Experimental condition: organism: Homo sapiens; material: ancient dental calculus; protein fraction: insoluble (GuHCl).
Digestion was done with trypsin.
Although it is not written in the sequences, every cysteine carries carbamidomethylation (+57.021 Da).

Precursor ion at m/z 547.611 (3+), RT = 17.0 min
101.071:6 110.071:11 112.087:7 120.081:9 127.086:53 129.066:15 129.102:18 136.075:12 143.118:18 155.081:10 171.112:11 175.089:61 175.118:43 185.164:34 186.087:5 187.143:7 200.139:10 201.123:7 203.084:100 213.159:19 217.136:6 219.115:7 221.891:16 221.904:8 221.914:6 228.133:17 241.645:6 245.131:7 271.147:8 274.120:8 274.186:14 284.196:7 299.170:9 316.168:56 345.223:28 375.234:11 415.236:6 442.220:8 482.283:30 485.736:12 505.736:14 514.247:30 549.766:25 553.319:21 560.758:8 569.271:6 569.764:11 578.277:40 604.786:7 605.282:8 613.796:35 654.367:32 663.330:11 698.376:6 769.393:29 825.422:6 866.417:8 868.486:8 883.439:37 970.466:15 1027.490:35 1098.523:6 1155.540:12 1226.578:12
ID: AMLVAGAGSNDTAHAVR
Estimated confidence: 99%
Modifications: none
Molecular formula: C67H113N23O23S
Monoisotopic mass: 1639.8100 Da
Explained intensity: 80%
Backbone bonds with an ion: 15 of 16
Precursor neutral mass: 1639.811 Da
Order not shown by the fragments: A1-M2
Ion assignments: {"int. AG-CO": 101.071, "immonium H": 110.071, "immonium R-NH3": 112.087, "int. AG": 129.066, "int. VA-CO": 143.118, "int. VA": 171.112, "a2": 175.089, "y1": 175.118, "int. LV-CO": 185.164, "int. GAG": 186.087, "b2": 203.084, "int. LV": 213.159, "int. ML-CO": 217.136, "int. VAG": 228.133, "y4++": 241.645, "int. ML": 245.131, "y2": 274.186, "int. LVA": 284.196, "int. VAGA": 299.170, "b3": 316.168, "y3": 345.223, "b4": 415.236, "y8++": 442.220, "y4": 482.283, "y9++": 485.736, "y10-NH3++": 505.736, "y10++": 514.247, "y11++": 549.766, "y5": 553.319, "y12-H2O++": 569.271, "y12-NH3++": 569.764, "y12++": 578.277, "y13-H2O++": 604.786, "y13-NH3++": 605.282, "y13++": 613.796, "y6": 654.367, "y14++": 663.330, "y7": 769.393, "y8": 883.439, "y9": 970.466, "y10": 1027.490, "y11": 1098.523, "y12": 1155.540, "y13": 1226.578}